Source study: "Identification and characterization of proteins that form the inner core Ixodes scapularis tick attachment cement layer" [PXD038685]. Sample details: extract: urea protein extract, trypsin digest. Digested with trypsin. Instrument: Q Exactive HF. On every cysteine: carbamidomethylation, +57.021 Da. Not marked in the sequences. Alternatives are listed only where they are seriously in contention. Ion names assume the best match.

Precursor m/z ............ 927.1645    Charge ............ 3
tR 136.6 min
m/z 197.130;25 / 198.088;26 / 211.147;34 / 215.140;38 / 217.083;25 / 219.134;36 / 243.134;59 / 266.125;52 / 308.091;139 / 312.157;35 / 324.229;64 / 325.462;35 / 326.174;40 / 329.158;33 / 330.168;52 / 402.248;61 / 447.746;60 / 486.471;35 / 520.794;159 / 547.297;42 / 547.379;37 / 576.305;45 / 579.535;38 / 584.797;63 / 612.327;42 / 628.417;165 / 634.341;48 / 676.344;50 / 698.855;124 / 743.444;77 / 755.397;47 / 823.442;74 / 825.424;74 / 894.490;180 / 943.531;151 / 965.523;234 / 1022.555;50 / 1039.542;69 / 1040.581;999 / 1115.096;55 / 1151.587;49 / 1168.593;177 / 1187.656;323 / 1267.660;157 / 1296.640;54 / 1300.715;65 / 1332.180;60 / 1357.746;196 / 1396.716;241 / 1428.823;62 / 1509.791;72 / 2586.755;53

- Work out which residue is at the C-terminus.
  Arginine, i.e. R.

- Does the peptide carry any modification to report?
  Nope.

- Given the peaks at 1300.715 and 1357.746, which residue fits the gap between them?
  The observed gap, 57.031, agrees with the residue mass of glycine (G), 57.021.

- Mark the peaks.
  {"402.248": "y3 +NLR", "628.417": "y5 +LL", "743.444": "y6 +D", "943.531": "y8 +AE", "1040.581": "y9 +P", "520.794": "y9^2", "1187.656": "y10 +F", "1300.715": "y11 +L", "1357.746": "y12 +G", "266.125": "b3 +GHA", "547.297": "b6 +API", "823.442": "b8 +LY", "894.490": "b9 +A", "447.746": "b9^2", "965.523": "b10 +A", "1151.587": "b11 +W", "576.305": "b11^2", "676.344": "b13^2 +AE", "1022.555": "y9-H2O", "324.229": "internal-PIL"}

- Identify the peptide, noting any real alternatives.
  GHAAPILYAAWAEAGLFPAEDLLNLR (very strong)

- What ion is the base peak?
  Peak at m/z 1040.581, assigned y9: the last 9 residues (PAEDLLNLR), charge 1+.

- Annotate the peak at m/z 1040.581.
  m/z 1040.581 represents y9, namely the last 9 residues (PAEDLLNLR), charge 1+.

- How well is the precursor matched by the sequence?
  The expected m/z is 927.1571, making the error +8.0 ppm.

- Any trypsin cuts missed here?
  No, none.